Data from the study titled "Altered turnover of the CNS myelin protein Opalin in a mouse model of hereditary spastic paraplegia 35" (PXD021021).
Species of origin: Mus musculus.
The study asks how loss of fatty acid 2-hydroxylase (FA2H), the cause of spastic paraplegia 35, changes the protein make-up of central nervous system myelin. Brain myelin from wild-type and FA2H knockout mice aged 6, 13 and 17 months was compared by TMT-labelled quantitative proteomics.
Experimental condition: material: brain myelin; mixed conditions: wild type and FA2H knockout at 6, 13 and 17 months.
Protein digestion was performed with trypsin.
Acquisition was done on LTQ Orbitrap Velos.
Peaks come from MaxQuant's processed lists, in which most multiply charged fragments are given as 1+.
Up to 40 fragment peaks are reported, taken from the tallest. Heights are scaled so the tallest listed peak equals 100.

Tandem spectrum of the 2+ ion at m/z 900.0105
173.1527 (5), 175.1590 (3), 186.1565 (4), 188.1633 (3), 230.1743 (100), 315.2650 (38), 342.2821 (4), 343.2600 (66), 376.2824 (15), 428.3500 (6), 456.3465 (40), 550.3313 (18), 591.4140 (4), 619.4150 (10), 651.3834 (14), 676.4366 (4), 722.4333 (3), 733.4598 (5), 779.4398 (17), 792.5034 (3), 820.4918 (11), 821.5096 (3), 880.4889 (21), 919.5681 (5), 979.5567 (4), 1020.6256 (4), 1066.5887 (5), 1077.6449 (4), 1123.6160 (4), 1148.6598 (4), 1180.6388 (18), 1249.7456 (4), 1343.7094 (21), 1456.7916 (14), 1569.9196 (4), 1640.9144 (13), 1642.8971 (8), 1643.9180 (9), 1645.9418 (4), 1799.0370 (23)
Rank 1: [TMT6plex]-IIYGGSVTGATC[Propionamide]K[TMT6plex]
Confidence: 99%
Formula: C74[13C]8H137N17[15N]2O23S | Mass error: -0.0 ppm | Share of listed intensity explained: 86% | Protein: Triosephosphate isomerase (Tpi1, P17751) | Location: 207-219 | Protein's organism: Mus musculus | Order not fixed by the main ion series: none
Explained peaks: whole tag (230.1743), b1 (343.2600), b2 (456.3465), a1 (315.2650), p (1799.0370), y11 (1343.7094), y6 (880.4889), y2 (550.3313), y10 (1180.6388), y5 (779.4398), y1 (376.2824), y3 (651.3834), y12 (1456.7916), b6 (820.4918), b3 (619.4150), a2 (428.3500), b7 (919.5681), y8 (1066.5887), b5 (733.4598), y7 (979.5567), y9 (1123.6160), b4 (676.4366), b9 (1077.6449), b10 (1148.6598), a3 (591.4140)